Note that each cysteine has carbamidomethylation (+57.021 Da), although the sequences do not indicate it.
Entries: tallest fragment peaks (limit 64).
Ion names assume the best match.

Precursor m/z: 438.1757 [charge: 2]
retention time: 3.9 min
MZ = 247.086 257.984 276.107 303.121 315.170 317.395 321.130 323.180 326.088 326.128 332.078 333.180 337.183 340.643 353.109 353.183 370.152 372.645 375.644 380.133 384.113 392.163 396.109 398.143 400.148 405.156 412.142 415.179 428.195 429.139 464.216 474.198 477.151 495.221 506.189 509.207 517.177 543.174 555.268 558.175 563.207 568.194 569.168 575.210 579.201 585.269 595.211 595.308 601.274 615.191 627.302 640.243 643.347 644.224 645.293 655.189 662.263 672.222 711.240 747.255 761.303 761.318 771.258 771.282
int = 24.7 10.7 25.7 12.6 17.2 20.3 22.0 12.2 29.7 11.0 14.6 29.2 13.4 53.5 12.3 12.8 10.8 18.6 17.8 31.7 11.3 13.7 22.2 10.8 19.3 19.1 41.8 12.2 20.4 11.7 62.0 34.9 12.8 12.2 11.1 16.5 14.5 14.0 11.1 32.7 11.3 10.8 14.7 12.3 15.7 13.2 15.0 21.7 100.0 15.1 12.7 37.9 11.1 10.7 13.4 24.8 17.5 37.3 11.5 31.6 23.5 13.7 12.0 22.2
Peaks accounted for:
y5	601.274
y4	464.216
b3	412.142
b5	672.222
int(CHME)	558.175
y3	333.180
b5-NH3	655.189
a2	247.086
y6	761.303
y6-NH3++	372.645
y3-H2O	315.170
b4	543.174
int(CHM)	429.139
b6-H2O	711.240
a5	644.224
Proposed peptides:
* NCHMEGK | 99%
Modifications: only the fixed ones
Calculated mass: 874.3426 Da
Mass error: -6.5 ppm
Share of listed intensity explained: 35%
Backbone bonds with an ion: 5 of 6
Precursor neutral mass: 874.337 Da
Stretches of unproven order: G6-K7

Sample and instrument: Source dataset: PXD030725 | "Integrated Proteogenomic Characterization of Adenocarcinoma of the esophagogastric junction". organism=Homo sapiens. Sample details: material: esophagogastric junction tissue. The digesting enzyme was trypsin. The data come from autoflex.